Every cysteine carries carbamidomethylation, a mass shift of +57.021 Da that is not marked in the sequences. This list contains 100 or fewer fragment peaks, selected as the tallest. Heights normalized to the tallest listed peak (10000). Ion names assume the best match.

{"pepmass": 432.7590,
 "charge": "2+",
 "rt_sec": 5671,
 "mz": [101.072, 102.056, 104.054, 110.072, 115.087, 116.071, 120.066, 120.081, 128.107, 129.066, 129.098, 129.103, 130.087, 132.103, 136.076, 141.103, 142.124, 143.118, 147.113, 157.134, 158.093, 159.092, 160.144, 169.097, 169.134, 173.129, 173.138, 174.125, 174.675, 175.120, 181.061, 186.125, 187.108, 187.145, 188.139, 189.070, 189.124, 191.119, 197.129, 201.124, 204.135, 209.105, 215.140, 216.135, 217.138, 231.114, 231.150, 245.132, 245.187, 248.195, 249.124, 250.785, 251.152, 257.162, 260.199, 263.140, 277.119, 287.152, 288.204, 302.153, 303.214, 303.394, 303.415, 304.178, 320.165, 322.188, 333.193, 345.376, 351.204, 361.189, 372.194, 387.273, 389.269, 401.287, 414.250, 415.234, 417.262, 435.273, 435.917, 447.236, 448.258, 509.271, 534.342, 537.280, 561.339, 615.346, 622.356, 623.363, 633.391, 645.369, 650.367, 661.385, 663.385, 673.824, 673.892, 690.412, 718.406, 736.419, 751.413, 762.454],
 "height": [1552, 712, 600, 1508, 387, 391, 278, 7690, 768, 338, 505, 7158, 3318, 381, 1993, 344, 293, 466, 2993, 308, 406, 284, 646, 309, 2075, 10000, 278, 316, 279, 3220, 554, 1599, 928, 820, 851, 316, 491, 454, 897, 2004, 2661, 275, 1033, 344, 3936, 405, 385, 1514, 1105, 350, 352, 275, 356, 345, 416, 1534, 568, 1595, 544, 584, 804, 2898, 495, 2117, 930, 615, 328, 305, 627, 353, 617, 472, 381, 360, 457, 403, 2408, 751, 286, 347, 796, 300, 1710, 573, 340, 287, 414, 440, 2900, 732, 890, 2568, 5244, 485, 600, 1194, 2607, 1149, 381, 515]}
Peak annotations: y1 +K 147.113, y2 +G 204.135, y3 +F 351.204, y4 +P 448.258, y5 +I 561.339, b2 +FR 304.178, b3 +I 417.262, b5 +PF 661.385, b6 +G 718.406, y1-18 129.103, y1-17 130.087, y2-18 186.125, y2-17 187.108, y3-18 333.193, b2-17 287.152, b5-18^2 322.188, a3 389.269, a5 633.391, a6 690.412, int PFG 302.153, int IPFG 415.234, immonium F 120.081
Top candidate: FRIPFGK
How sure: 0.98
PTMs: none
Theoretical neutral mass: 863.5018 Da
Error: +2.0 ppm
Cleavages seen: 5 of 6
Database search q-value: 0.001
Source protein: GEO11443p1 (UQCR-6.4, Q500Y7)
Position in protein: 3-9
Measured neutral mass: 863.503 Da
Peptide ends: one end was not made by the enzyme

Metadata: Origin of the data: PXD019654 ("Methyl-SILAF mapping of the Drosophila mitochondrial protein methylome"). Species of origin: Drosophila melanogaster. Protein cleavage by trypsin. Which fragmentation method? HCD.